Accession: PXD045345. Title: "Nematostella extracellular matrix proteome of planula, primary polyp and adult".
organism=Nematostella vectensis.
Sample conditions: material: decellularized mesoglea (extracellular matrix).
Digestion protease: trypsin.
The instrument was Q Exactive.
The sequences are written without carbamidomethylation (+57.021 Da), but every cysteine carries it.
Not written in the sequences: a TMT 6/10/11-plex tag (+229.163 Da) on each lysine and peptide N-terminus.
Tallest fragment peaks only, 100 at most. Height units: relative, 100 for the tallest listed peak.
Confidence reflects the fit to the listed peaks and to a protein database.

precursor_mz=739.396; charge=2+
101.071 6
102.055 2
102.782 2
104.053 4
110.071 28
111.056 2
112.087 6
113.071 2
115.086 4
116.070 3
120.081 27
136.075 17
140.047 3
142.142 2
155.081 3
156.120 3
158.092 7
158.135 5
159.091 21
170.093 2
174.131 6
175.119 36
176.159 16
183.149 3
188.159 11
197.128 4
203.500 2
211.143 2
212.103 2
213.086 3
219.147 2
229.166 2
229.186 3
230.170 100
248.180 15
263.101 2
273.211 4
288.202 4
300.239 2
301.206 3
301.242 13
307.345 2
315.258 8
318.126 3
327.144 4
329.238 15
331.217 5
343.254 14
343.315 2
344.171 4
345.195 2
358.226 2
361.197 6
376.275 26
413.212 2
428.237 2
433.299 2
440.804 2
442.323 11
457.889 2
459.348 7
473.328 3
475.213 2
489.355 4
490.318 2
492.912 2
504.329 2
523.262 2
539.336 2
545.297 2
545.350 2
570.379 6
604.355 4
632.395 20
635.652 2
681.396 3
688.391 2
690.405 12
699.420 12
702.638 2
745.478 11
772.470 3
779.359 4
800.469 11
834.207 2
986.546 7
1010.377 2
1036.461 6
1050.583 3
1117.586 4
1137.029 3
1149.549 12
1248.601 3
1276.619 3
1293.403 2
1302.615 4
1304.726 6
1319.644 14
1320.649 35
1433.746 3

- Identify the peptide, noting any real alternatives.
  VLQETWMWR
Probability: 0.99

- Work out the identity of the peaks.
  101.071 is immonium Q | 102.055 is immonium E | 104.053 is immonium M | 112.087 is immonium R-NH3 | 158.092 is y1-NH3 | 159.091 is immonium W | 175.119 is y1 | 230.170 is intact tag | 301.242 is a1 | 329.238 is b1 | 344.171 is y2-NH3 | 361.197 is y2 | 442.323 is b2 | 475.213 is y3-NH3 | 570.379 is b3 | 699.420 is b4 | 772.470 is a5 | 779.359 is y5 | 800.469 is b5 | 986.546 is b6 | 1036.461 is y7 | 1117.586 is b7 | 1149.549 is y8